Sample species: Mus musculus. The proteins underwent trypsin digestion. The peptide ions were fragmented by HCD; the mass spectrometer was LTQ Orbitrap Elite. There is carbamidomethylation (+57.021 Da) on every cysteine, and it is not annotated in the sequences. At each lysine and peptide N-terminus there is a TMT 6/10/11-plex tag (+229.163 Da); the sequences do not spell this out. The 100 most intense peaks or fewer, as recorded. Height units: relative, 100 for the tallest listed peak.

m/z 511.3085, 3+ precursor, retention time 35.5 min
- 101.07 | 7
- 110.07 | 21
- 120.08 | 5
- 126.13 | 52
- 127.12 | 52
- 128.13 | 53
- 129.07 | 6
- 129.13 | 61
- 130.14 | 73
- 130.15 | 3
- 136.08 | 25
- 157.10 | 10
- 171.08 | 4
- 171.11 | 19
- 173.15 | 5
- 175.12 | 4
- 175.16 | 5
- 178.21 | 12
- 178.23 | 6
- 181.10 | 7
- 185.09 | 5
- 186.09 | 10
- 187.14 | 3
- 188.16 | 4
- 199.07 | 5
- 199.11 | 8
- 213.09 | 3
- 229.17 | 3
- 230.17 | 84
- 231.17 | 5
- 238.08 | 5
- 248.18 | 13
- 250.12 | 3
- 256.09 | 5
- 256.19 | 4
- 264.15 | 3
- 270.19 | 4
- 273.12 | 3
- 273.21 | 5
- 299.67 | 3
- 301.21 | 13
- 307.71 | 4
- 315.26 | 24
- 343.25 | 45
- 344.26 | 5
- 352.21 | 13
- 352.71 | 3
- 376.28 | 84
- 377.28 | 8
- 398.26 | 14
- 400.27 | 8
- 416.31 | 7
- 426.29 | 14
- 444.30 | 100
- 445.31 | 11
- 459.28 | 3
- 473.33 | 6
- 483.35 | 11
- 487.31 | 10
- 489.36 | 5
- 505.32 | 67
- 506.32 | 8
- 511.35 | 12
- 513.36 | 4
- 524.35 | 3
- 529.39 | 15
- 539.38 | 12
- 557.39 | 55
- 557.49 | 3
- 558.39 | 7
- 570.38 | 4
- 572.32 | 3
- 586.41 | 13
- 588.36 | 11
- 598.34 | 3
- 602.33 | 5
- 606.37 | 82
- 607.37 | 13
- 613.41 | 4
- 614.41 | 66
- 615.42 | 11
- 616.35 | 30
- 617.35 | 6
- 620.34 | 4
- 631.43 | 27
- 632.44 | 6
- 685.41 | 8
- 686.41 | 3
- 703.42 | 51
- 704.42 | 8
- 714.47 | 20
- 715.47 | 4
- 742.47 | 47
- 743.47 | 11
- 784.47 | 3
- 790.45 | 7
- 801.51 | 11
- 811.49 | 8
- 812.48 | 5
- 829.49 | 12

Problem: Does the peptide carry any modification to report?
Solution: Negative.

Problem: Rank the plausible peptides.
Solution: ITIGQSPTEK
Match probability: 99%
Other contenders: none

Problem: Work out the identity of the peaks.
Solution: 101.07: Q immonium, 126.13: tag reporter, 127.12: tag reporter, 128.13: tag reporter, 129.13: tag reporter, 130.14: tag reporter, 157.10: internal SP-CO, 171.11: internal IG, 181.10: internal PT-H2O, 185.09: internal SP, 186.09: internal GQ, 199.11: internal PT, 230.17: intact tag, 231.17: intact tag M+1, 273.12: internal GQS, 315.26: a1, 343.25: b1, 344.26: b1 M+1, 352.21: y4 2+, 352.71: y4 2+ M+1, 376.28: y1, 377.28: y1 M+1, 416.31: a2, 426.29: b2-H2O, 444.30: b2, 445.31: b2 M+1, 487.31: y2-H2O, 505.32: y2, 506.32: y2 M+1, 529.39: a3, 539.38: b3-H2O, 557.39: b3, 558.39: b3 M+1, 586.41: a4, 588.36: y3-H2O, 606.37: y3, 607.37: y3 M+1, 614.41: b4, 685.41: y4-H2O, 686.41: y4-H2O M+1, 703.42: y4, 704.42: y4 M+1, 714.47: a5, 742.47: b5, 743.47: b5 M+1, 790.45: y5, 801.51: a6, 811.49: b6-H2O, 829.49: b6

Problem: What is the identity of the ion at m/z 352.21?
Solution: The signal at m/z 352.21 is annotated y4 2+: the last 4 residues (PTEK), charge 2+.

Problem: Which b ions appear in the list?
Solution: b1, b2, b3, b4, b5 and b6.

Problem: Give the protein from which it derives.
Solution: C-1-tetrahydrofolate synthase, cytoplasmic (Mthfd1, Q922D8), residues 544 to 553.